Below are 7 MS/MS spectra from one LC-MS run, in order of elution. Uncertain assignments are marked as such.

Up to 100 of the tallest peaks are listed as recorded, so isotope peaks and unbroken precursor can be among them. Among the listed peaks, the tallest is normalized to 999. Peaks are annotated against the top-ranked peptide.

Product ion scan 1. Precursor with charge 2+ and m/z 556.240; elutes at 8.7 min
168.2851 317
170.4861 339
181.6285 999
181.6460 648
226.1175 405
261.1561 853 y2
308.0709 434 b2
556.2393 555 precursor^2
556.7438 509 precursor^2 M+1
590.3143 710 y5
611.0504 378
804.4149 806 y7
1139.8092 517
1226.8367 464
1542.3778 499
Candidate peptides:
- C[+57.0215]M[+15.9949]DVETVNK, likely

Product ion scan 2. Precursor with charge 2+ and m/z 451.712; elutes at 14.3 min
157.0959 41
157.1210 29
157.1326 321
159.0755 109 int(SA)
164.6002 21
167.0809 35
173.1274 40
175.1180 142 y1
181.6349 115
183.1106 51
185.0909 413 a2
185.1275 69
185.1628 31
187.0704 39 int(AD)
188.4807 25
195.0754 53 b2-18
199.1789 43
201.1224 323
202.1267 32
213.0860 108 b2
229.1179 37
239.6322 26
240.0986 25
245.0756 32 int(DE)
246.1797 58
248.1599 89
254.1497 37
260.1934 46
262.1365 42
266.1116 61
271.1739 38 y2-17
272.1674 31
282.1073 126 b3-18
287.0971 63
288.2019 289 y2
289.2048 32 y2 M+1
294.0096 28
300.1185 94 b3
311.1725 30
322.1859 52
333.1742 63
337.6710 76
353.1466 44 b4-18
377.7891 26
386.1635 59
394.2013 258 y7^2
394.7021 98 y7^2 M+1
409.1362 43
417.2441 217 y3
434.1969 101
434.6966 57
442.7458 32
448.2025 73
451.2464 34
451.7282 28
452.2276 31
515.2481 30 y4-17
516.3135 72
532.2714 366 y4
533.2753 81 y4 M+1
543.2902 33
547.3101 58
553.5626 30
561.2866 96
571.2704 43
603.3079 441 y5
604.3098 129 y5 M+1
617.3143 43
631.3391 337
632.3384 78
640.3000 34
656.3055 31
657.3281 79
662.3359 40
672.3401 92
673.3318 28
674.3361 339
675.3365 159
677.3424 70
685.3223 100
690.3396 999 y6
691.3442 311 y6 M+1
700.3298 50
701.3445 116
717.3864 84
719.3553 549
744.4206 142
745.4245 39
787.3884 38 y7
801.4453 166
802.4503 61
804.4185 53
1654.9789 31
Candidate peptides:
- DPSADELR, confident
Formula: C36H59N11O16

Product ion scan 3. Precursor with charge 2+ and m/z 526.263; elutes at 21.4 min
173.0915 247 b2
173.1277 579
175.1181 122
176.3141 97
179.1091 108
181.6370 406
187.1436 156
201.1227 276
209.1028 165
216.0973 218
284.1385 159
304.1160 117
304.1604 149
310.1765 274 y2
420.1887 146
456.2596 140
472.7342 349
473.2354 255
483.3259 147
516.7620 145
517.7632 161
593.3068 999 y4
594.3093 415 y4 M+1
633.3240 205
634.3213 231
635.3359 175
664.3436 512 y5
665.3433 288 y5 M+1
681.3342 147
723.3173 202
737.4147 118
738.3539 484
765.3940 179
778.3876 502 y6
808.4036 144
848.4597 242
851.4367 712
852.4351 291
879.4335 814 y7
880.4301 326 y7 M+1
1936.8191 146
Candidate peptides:
- ATTNAPWYK, confident
Formula: C49H70N12O14

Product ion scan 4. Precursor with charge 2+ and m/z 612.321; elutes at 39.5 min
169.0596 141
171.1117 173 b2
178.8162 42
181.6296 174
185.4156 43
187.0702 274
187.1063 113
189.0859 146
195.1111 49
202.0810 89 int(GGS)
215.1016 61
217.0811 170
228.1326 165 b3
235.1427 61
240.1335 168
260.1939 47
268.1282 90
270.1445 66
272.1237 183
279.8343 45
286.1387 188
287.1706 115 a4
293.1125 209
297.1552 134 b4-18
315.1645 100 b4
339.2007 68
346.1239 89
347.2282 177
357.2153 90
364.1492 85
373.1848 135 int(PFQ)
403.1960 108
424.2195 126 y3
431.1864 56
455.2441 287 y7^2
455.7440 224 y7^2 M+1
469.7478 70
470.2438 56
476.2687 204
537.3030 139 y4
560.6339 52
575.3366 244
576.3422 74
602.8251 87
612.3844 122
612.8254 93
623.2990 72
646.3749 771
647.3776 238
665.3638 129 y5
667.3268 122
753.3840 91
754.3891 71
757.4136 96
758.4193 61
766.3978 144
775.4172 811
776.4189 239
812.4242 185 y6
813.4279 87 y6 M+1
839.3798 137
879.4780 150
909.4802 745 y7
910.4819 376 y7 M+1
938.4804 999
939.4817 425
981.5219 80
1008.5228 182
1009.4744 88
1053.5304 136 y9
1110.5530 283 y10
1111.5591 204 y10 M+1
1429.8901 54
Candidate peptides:
- LGGSPFQINYK, confident
Formula: C57H86N14O16

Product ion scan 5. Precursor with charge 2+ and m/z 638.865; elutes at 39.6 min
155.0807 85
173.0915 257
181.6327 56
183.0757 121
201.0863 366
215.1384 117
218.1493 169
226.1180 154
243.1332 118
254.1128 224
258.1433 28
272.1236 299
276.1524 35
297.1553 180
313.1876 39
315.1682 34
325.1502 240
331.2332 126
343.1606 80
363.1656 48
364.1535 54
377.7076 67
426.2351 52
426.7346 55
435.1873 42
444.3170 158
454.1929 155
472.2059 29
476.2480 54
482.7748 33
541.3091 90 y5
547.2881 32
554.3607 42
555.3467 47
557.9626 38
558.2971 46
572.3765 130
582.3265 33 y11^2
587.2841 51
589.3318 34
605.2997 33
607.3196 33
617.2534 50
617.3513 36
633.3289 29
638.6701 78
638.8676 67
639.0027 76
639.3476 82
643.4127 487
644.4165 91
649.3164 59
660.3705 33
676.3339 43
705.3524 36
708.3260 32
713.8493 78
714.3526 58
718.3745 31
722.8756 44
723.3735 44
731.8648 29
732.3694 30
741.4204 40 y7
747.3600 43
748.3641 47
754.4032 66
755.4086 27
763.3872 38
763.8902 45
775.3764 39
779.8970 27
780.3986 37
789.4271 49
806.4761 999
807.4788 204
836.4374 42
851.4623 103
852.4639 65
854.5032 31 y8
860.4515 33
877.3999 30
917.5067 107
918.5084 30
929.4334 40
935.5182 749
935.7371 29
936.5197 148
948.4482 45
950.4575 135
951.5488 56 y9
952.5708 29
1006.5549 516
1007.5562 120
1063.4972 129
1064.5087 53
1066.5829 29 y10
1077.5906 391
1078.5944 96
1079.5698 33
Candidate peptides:
- IPDPITVPAPTR, likely

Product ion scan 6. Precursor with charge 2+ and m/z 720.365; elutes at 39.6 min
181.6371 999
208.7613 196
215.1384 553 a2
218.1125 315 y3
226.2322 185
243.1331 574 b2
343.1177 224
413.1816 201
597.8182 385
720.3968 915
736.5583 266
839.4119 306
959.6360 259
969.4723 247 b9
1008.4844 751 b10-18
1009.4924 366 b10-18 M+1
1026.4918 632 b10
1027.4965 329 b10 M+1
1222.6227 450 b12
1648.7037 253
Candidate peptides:
- EILSGFHNAGPVAGA, probable
Formula: C64H98N18O20

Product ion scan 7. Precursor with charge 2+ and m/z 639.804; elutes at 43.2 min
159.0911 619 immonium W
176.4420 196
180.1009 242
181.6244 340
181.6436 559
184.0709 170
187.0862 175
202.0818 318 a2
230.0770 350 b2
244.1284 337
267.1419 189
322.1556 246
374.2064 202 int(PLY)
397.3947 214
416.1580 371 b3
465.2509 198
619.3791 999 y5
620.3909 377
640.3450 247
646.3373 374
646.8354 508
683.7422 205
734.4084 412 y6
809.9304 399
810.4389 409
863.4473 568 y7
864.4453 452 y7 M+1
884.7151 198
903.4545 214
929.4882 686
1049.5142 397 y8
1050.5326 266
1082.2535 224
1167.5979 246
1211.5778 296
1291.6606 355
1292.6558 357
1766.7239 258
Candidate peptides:
- NDWEDPLYVK, likely

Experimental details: The material is from Saccharomyces cerevisiae. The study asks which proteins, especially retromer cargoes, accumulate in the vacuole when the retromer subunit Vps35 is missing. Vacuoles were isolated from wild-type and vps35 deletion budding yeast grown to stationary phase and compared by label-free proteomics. Sample details: strain: BY4741; material: isolated vacuoles; genotype: wild type; time: stationary phase. For digestion, trypsin was used. Fragmentation was carried out by HCD, with Orbitrap Eclipse as the instrument.